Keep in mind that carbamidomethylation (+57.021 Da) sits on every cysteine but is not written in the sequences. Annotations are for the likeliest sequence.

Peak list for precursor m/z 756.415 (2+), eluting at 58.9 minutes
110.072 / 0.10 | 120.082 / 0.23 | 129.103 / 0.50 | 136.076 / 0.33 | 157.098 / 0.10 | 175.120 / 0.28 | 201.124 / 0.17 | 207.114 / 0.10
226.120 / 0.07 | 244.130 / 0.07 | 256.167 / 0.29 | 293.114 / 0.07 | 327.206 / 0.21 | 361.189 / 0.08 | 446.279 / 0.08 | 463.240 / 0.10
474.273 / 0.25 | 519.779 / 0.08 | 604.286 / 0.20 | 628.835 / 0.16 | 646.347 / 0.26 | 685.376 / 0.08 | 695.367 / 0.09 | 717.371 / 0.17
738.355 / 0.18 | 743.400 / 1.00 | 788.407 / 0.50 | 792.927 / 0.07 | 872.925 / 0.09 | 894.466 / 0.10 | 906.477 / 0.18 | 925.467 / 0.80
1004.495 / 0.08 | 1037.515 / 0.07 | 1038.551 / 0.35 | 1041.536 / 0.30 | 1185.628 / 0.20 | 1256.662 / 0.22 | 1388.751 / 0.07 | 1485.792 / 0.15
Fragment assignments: 110.072 immonium H | 120.082 immonium F | 175.120 y1 | 256.167 b3 | 327.206 b4 | 446.279 a5 | 463.240 y7++ | 474.273 b5 | 519.779 y8++ | 604.286 y4 | 628.835 y10++ | 685.376 y11++ | 717.371 y5 | 788.407 y6 | 925.467 y7 | 1038.551 y8 | 1185.628 y9 | 1256.662 y10
Rank 1: AAIAFLHALWQDR (confidence 99%)
Modifications: none | Organism: Homo sapiens | Measured neutral mass: 1510.815 Da | Residues whose order the peaks leave open: W10-D12

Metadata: Organism(s): Homo sapiens. The protease used was trypsin. The data were collected using HCD fragmentation.